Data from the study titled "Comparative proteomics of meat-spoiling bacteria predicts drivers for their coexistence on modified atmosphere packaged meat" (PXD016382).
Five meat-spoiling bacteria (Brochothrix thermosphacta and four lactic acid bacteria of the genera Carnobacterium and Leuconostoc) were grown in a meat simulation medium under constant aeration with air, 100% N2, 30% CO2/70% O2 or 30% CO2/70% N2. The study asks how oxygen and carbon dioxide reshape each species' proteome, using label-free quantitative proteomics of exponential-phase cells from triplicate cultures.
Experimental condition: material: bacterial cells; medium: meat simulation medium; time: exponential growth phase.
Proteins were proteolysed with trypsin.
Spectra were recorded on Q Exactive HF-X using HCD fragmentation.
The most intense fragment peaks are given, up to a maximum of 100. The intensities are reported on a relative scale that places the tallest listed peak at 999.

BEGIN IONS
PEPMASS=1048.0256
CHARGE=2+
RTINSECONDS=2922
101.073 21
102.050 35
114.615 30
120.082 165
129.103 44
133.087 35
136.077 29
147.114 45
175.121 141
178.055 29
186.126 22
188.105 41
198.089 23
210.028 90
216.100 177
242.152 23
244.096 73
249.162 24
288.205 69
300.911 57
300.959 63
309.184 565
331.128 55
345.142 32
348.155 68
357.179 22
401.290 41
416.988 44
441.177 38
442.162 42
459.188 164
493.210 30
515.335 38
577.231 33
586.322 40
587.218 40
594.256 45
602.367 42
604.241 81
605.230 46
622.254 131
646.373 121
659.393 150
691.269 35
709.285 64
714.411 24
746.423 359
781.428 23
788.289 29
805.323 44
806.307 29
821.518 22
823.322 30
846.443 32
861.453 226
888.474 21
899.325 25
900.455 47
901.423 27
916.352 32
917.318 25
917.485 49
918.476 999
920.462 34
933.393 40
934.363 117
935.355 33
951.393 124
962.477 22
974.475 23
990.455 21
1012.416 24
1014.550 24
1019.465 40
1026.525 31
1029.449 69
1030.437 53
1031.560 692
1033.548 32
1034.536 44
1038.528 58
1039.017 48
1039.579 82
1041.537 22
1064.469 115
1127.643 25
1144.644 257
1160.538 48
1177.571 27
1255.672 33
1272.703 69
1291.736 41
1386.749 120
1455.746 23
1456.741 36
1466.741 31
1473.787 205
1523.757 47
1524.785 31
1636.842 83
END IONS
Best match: NTDQYSNQIIGN[Deamidated]SGSNLLR
Conf.: secure, 99%
Mods: deamidation on N12 | Calculated monoisotopic mass: 2093.9978 Da | Matched intensity: 66% | Neutral mass: 2094.037 Da
Peak identities: y9 918.48; y10 1031.56; y7 746.42; y11 1144.64; y8 861.45; y14 1473.79; b2 216.10; b4 459.19; y6 659.39; y1 175.12; b5 622.25; b8 951.39; y13 1386.75; b8-NH3 934.36; b9 1064.47; y15 1636.84; b5-H2O 604.24; DQ internal 244.10; y12 1272.70; y2 288.21; b6 709.29; b3 331.13; b10-NH3 1160.54; p-H2O^2 1039.02; y9-H2O 900.46; b5-NH3 605.23; a5 594.26; b7-H2O 805.32; b4-NH3 442.16; y5 602.37; a2 188.11; y3 401.29; y4 515.34; b4-H2O 441.18; y14-NH3 1456.74; b6-H2O 691.27; y12-NH3 1255.67; TDQ internal 345.14; b7 823.32; QYSN internal 493.21; b7-NH3 806.31; imm(Y) 136.08; b10 1177.57; b2-H2O 198.09; QI internal 242.15; imm(Q) 101.07